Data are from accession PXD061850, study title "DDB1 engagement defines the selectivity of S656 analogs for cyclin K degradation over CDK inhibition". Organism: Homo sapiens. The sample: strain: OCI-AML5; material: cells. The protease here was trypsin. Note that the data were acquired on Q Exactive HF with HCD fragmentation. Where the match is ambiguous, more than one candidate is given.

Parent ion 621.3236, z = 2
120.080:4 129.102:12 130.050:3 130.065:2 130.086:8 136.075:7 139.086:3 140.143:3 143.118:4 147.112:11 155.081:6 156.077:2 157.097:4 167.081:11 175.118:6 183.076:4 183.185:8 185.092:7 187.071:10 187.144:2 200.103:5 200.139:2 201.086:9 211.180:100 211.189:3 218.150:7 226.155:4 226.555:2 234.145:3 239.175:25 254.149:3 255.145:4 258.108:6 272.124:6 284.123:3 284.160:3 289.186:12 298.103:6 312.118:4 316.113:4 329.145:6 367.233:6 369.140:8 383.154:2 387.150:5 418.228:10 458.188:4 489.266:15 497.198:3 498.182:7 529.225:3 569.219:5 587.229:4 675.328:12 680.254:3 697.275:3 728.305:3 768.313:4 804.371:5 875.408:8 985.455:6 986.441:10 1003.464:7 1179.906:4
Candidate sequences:
  [Delta:H(2)C(2)]-IVQAEGEAEAAK: 0.80
Fragment matches: 211.180 is a2 | 239.175 is b2 | 489.266 is y5 | 675.328 is y7 | 289.186 is y3 | 129.102 is y1-H2O | 147.112 is y1 | 986.441 is y10-NH3 | 187.071 is int(EG) | 418.228 is y4 | 201.086 is int(AE) | 875.408 is y9 | 130.086 is y1-NH3 | 1003.464 is y10 | 218.150 is y2 | 985.455 is y10-H2O | 258.108 is int(AEG) | 298.103 is int(EGE-H2O) | 272.124 is int(AEA) | 367.233 is b3 | 329.145 is int(QAE) | 200.103 is int(QA) | 387.150 is int(AEGE) | 804.371 is y8 | 316.113 is int(EGE) | 183.076 is int(AE-H2O) | 200.139 is y2-H2O